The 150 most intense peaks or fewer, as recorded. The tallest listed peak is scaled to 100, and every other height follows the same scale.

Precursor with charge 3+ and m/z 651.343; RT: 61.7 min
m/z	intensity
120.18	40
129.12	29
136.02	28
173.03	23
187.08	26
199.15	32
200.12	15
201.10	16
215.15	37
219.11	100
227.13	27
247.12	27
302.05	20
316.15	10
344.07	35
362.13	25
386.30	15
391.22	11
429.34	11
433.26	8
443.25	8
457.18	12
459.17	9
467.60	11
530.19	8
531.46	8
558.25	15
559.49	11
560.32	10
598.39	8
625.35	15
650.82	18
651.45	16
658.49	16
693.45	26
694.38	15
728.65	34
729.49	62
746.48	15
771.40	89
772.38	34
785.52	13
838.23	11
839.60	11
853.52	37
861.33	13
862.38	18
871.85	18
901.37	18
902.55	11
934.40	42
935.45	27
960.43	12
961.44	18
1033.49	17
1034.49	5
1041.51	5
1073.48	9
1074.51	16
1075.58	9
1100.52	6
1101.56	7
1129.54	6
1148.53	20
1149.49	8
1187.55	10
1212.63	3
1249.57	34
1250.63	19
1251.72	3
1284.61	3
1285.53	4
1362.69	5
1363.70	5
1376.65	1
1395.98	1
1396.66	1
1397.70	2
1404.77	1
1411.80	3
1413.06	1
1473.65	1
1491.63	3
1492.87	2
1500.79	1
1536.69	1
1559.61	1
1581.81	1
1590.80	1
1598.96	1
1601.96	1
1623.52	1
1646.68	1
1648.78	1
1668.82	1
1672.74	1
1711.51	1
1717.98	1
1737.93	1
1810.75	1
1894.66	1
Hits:
#1 FVDVEITDVYPNSLRGK	0.99
Modified residues: none | Molecular formula: C88H138N22O28 | Intensity explained: 54% | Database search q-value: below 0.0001 | Order not shown by the fragments: F1-V2, P11-N12, S13-K17
Annotation:
219.11: a2
771.40: y7
934.40: y8
120.18: imm F
853.52: y15++
344.07: b3-H2O
772.38: y7 isotope
1249.57: y11
129.12: y1-H2O
136.02: imm Y
247.12: b2
935.45: y8 isotope
187.08: y2-NH3
362.13: b3
1148.53: y10
1250.63: y11 isotope
901.37: b8-H2O
1033.49: y9
386.30: y7++
746.48: y13++
625.35: y11++
467.60: y8++
902.55: b8-H2O isotope
560.32: y5
459.17: y8-NH3++ or y8-H2O++
443.25: b4-H2O
433.26: a4
1149.49: y10 isotope
1034.49: y9 isotope
1362.69: y12
1363.70: y12 isotope
1491.63: y13
1590.80: y14

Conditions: The digest was prepared with trypsin. The instrument was Orbitrap Fusion, and the fragmentation method was HCD. Expect fragment mass errors of up to 0.5 m/z.